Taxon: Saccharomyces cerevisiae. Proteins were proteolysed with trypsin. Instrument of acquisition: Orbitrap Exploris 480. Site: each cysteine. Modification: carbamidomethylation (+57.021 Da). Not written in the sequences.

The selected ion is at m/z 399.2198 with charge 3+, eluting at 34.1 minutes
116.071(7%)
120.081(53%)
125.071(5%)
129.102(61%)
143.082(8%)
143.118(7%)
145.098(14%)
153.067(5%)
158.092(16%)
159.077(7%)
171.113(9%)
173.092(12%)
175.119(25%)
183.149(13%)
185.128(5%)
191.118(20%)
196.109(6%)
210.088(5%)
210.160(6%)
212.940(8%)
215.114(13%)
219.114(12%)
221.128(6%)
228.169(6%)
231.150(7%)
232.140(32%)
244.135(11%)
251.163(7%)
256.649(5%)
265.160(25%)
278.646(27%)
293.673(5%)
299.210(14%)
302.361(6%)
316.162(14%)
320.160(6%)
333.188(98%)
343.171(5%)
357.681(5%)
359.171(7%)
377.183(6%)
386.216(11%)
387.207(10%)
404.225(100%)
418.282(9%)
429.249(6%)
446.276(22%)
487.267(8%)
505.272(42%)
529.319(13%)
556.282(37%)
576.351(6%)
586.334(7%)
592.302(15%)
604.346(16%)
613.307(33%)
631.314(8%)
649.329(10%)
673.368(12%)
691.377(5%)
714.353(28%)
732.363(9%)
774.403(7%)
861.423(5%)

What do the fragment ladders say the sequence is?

The neutral mass is 1194.638 Da for the 3+ precursor at m/z 399.2198.

y ions in order from the C-terminus, measured from water plus a proton (19.018):
y1 175.119: +156.101 = R
y2 232.140: +57.021 = G
y3 333.188: +101.048 = T
y4 404.225: +71.037 = A
y5 505.272: +101.047 = T
y6 592.302: +87.030 = S
y7 649.329: +57.027 = G
MH+ - last y ion: 546.32 = an unresolved gap

The b-ion series, read from the N-terminus, with a start of 1.007 (one proton):
b2 228.169: +227.162 = a gap that fits K + V (order open)
b3 299.210: +71.041 = A
b4 446.276: +147.066 = F
b6 604.346: +158.070 = a gap that fits A + S, or G + T (order open)
b7 691.377: +87.031 = S

Across the two ladders, b 446.276 to the complement of y 649.329: 101.05 = T

From these steps alone: (227.162 Da)AFTGSTATGR.

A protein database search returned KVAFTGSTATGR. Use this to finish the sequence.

- KV: calculated 227.163, observed 227.162
Total: 1194.636 Da calculated, 1194.638 Da from the precursor.

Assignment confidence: very strong
Matched peaks: 175.119 [y1 +R] | 232.140 [y2 +G] | 333.188 [y3 +T] | 404.225 [y4 +A] | 505.272 [y5 +T] | 592.302 [y6 +S] | 649.329 [y7 +G] | 228.169 [b2 +KV] | 299.210 [b3 +A] | 446.276 [b4 +F] | 604.346 [b6 +TG] | 691.377 [b7 +S] | 158.092 [y1-17] | 215.114 [y2-17] | 316.162 [y3-17] | 386.216 [y4-18] | 487.267 [y5-18] | 244.135 [y5-18(2+)] | 631.314 [y7-18] | 732.363 [y8-18] | 210.160 [b2-18] | 429.249 [b4-17] | 265.160 [b5-18(2+)] | 586.334 [b6-18] | 293.673 [b6-18(2+)] | 673.368 [b7-18] | 418.282 [a4] | 576.351 [a6] | 143.118 [int. VA-28] | 145.098 [int. TA-28] | 159.077 [int. TG] | 171.113 [int. VA] | 173.092 [int. TA] | 191.118 [int. AF-28] | 219.114 [int. AF] | 320.160 [int. AFT] | 377.183 [int. AFTG] | 120.081 [Imm-F]